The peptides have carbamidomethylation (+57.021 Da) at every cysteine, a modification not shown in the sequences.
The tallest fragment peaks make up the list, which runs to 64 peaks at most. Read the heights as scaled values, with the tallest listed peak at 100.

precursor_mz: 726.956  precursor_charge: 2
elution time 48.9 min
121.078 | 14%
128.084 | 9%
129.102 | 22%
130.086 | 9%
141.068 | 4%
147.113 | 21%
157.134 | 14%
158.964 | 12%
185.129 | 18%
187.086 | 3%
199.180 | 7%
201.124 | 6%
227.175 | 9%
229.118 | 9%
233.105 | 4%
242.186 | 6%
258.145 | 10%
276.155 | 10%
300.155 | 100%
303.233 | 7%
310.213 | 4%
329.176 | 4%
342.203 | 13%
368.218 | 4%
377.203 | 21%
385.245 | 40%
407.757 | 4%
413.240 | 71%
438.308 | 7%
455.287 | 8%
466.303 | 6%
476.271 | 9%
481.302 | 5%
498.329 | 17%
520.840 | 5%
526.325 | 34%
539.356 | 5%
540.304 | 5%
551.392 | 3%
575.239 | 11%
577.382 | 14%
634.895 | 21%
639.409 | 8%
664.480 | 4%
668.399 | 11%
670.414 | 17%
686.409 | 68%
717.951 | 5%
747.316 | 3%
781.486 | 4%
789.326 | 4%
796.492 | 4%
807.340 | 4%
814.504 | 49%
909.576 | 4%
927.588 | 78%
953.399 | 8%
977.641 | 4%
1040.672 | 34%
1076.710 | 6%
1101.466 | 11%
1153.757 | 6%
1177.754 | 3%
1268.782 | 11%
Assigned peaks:
- 147.113: y1
- 276.155: y2
- 377.203: y3
- 476.271: y4
- 686.409: y6
- 814.504: y7
- 407.757: y7^2
- 927.588: y8
- 1040.672: y9
- 520.840: y9^2
- 1153.757: y10
- 577.382: y10^2
- 1268.782: y11
- 634.895: y11^2
- 670.414: y12^2
- 185.129: b2
- 300.155: b3
- 413.240: b4
- 526.325: b5
- 639.409: b6
- 977.641: b9
- 1076.710: b10
- 1177.754: b11
- 129.102: y1-H2O
- 130.086: y1-NH3
- 258.145: y2-H2O
- 668.399: y6-H2O
- 796.492: y7-H2O
- 909.576: y8-H2O
- 157.134: a2
- 385.245: a4
- 498.329: a5
- 717.951: prec-H2O^2
- 199.180: int LI-CO
- 201.124: int VT
- 227.175: int LI
- 229.118: int DL
- 242.186: int IK
- 310.213: int PIV
- 342.203: int DLI
- 438.308: int KPIV
- 455.287: int DLII
- 540.304: int PIVTE
Suggested sequence: LADLIIKPIVTEK [0.99]
Calculated mass: 1451.8963 Da | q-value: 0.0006 | From protein: Large ribosomal subunit protein uL23 (rplW, P73318) | Position in protein: 10-22 | Organism: Synechocystis sp. | Residues the ladder does not order: P8-I9

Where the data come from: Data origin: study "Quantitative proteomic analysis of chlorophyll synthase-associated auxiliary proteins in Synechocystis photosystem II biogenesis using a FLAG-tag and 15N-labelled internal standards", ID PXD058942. Organism(s): Synechocystis sp. PCC 6803. The study examines how chlorophyll synthase (ChlG) associates with Ycf39 and the high-light-inducible proteins HliC and HliD during photosystem II biogenesis in Synechocystis. FLAG-tagged ChlG complexes were pulled down from thylakoid membranes and quantified by mass spectrometry against 15N-labelled artificial protein standards. The deposited runs are two replicate pulldowns from the HliC knock-out strain after a shift to high light. Recorded for this sample: strain: FLAG-ChlG/ΔchlG/ΔhliC; genotype: FLAG-tagged ChlG, chlG deletion, hliC knockout; material: thylakoid membranes; treatment: high light (300 µmol photons m-2 s-1); time: 2 h high light; medium: BG11; extract: anti-FLAG pulldown of FLAG-ChlG complexes. Digestion enzyme: trypsin. Measured on Q Exactive HF.